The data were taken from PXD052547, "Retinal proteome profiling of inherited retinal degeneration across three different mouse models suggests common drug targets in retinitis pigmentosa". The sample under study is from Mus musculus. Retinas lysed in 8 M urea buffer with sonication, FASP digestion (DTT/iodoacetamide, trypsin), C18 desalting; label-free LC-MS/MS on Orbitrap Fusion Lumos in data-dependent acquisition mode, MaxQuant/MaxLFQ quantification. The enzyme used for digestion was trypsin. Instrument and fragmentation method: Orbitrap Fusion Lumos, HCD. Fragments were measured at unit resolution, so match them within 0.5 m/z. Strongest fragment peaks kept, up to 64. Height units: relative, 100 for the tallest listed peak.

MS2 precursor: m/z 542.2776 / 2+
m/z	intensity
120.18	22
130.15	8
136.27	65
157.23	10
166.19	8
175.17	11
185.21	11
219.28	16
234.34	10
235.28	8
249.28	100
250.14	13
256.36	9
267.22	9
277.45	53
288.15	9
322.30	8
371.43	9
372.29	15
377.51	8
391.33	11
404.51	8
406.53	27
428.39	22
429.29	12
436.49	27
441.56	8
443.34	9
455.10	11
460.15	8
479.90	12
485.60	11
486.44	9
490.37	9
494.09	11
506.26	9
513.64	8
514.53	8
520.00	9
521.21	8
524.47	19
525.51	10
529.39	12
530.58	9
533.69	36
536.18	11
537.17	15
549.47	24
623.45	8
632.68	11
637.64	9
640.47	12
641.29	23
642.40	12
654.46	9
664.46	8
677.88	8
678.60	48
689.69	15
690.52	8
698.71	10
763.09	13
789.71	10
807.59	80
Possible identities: {"YLEELNFR": 0.99}
Mods: none
Precursor mass error: +0.9 ppm
Bonds covered: 6 of 7
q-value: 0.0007
Protein: Ubiquitin carboxyl-terminal hydrolase 11 (Usp11, Q99K46)
Position in protein: 290-297
Neutral mass: 1082.541 Da
Stretches of unproven order: Y1-L2
Labelled peaks: a2+ 249.28 | y6+ 807.59 | b2+ 277.45 | y5+ 678.60 | prec-H2O++ 533.69 | b3+ 406.53 | y3+ 436.49 | y4+ 549.47 | Imm-F 120.18 | y1+ 175.17 | y2+ 322.30